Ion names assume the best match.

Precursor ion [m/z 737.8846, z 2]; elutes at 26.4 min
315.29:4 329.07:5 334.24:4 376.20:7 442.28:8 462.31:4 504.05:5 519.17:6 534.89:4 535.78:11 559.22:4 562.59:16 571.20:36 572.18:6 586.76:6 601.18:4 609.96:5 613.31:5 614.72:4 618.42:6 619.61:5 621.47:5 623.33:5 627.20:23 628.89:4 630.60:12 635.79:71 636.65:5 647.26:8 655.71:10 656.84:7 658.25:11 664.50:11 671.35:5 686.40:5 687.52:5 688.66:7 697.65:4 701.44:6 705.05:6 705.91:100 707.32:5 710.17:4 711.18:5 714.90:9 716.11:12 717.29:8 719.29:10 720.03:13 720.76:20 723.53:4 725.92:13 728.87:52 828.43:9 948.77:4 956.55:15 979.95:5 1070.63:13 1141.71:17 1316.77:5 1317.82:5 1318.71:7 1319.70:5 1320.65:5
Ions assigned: 334.24 -> y3 +EGE, 519.17 -> y5 +NA, 647.26 -> y6 +Q, 442.28 -> b2 +[TMT6plex]-VL, 658.25 -> b4 +SE, 828.43 -> b5 +K[Acetyl], 956.55 -> b6 +Q, 1070.63 -> b7 +N, 535.78 -> b7++, 1141.71 -> b8 +A, 571.20 -> b8++, 635.79 -> b9++ +E, 664.50 -> b10++ +G, 728.87 -> parent-H2O++
Call: [TMT6plex]-VLSEK[Acetyl]QNAEGE 99%
Share of listed intensity explained: 38%
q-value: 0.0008
Protein match: rRNA-processing protein UTP23 homolog (UTP23, Q9BRU9)
Precursor neutral mass: 1473.755 Da
Residues whose order the peaks leave open: V1-L2, S3-E4

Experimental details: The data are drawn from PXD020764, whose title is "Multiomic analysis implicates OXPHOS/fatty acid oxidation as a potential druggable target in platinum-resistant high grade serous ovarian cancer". This one is from Homo sapiens. Experimental condition: material: cells; health: high grade serous ovarian cancer; extract: acetyl-lysine peptide enrichment (acetylome); multiplexed conditions: cell line pairs (platinum-sensitive and resistant), carboplatin 8 h, 24 h or vehicle, plus bridge channel. The proteins had been digested by trypsin. Fragment spectra were generated by CID and measured on Orbitrap Fusion. Fragment tolerance: 0.5 m/z.